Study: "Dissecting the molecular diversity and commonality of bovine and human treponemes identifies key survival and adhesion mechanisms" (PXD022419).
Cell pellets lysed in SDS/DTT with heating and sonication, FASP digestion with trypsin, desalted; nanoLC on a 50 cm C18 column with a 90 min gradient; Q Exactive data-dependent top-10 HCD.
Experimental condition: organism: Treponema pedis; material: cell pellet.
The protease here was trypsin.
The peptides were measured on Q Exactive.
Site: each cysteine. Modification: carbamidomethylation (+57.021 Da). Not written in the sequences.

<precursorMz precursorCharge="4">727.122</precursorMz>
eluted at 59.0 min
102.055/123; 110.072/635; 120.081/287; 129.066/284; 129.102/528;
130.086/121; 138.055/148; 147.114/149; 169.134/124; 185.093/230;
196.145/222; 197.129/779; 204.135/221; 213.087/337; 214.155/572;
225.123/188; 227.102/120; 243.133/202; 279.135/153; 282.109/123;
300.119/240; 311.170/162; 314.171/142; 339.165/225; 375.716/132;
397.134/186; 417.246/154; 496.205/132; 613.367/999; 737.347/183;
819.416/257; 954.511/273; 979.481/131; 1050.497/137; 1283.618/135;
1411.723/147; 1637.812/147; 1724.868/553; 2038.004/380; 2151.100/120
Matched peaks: 147.114 -> y1, 204.135 -> y2, 417.246 -> y4, 613.367 -> y6, 375.716 -> y7++, 954.511 -> y9, 1283.618 -> y12, 1411.723 -> y13, 1637.812 -> y15, 819.416 -> y15++, 1724.868 -> y16, 2038.004 -> y19, 2151.100 -> y20, 129.102 -> y1-H2O, 130.086 -> y1-NH3, 225.123 -> b2-NH3, 339.165 -> b3-H2O, 737.347 -> b7-H2O, 979.481 -> b9-H2O, 1050.497 -> b10-H2O, 214.155 -> a2, 169.134 -> int. PV-CO, 185.093 -> int. SP, 197.129 -> int. PV, 213.087 -> int. DP, 227.102 -> int. PE, 243.133 -> int. IE, 282.109 -> int. PDS-H2O, 300.119 -> int. PDS, 311.170 -> int. PVN, 314.171 -> int. IEA, 102.055 -> immonium E, 110.072 -> immonium H, 120.081 -> immonium F
Best hit: QIDPDSVIEAISPEKDVDGFHPVNVGK (confidence 90%)
PTMs: none
Calculated mass: 2904.4505 Da
Explained intensity: 89%
Neutral mass: 2904.459 Da